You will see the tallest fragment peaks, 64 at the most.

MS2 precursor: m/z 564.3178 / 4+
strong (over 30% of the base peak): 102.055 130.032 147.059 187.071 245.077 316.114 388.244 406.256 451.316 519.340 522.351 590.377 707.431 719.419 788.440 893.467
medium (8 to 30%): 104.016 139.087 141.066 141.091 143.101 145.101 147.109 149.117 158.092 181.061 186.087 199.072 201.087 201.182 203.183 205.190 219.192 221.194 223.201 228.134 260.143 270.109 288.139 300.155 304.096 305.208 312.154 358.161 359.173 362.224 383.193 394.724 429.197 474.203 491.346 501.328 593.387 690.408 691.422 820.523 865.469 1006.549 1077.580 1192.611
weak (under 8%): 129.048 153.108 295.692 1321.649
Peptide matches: {"[iTRAQ8plex]-TIAEC[Propionamide]LADELINAAK[iTRAQ8plex]": "good, 90%"}
Mods: an iTRAQ 8-plex tag on the N-terminus, propionamide on C5 and an iTRAQ 8-plex tag on K15
Elemental formula: C84[13C]14H168N24[15N]2O31S
Theoretical neutral mass: 2253.2500 Da
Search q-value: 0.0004
Observed mass: 2253.242 Da
Residues whose order the peaks leave open: none
Peaks accounted for: {"y1": 451.316, "y2": 522.351, "y3": 593.387, "y4": 707.431, "b1": 406.256, "b2": 519.340, "b3": 590.377, "b4": 719.419, "b5": 893.467, "b6": 1006.549, "b7": 1077.580, "b8": 1192.611, "b9": 1321.649, "y4-NH3": 690.408, "b2-H2O": 501.328, "a2": 491.346, "a4": 691.422, "a5": 865.469, "int(NA-CO)": 158.092, "int(NA)": 186.087, "int(AD)": 187.071, "int(AE)": 201.087, "int(IN)": 228.134, "int(DE)": 245.077, "int(LAD)": 300.155, "int(EC[Propionamide])": 304.096, "int(ADE)": 316.114, "int(DEL)": 358.161, "int(C[Propionamide]LA)": 359.173, "int(LADE)": 429.197, "imm E": 102.055, "whole tag": 305.208}

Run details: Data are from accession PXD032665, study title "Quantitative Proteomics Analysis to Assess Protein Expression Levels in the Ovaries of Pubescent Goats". Source organism: Capra hircus. Conditions of this sample: strain: Anhui white goat; material: ovary; itraq mix: prepubertal and pubertal ovaries. Protease for the digest: trypsin. Spectra were acquired on Q Exactive HF.